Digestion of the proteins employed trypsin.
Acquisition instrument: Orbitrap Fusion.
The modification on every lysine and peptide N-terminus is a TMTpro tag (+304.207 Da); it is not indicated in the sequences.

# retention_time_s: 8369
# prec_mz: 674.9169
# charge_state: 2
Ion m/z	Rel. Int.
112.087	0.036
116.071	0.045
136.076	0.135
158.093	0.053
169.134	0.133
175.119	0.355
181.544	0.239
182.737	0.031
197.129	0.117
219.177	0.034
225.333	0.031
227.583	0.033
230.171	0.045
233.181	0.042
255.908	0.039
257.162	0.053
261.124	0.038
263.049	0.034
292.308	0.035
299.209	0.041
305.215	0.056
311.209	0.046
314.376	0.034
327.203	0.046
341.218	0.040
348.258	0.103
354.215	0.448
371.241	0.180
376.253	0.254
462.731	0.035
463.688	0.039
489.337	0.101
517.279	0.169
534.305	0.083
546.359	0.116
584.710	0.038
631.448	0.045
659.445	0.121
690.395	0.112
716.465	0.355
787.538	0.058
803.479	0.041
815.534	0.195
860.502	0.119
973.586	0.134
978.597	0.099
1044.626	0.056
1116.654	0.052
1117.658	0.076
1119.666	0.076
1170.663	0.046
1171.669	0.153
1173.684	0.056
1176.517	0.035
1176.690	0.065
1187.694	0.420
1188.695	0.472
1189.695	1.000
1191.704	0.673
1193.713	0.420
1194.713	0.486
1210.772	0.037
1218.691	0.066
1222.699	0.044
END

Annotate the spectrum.
354.22 → y3-NH3
175.12 → y1
716.47 → b5
376.25 → b1
815.53 → b6
371.24 → y3
517.28 → y4-NH3
136.08 → imm. Y
973.59 → y9
659.45 → b4
860.50 → y8
546.36 → b3
690.40 → y6
348.26 → a1
489.34 → b2
978.60 → b7
534.31 → y4
787.54 → a6
305.22 → whole tag
257.16 → y2-NH3
158.09 → y1-NH3
327.20 → internal-GIGV
631.45 → a4
803.48 → y7
341.22 → internal-LGIG
112.09 → imm. R-NH3

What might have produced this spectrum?
ALGIGVYPVR
Posterior probability: 99%
Other contenders: nothing close

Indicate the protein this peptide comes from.
Membrane-associated phosphatidylinositol transfer protein 1 (Pitpnm1, O35954), residues 989 to 998.

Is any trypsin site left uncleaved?
No site was missed.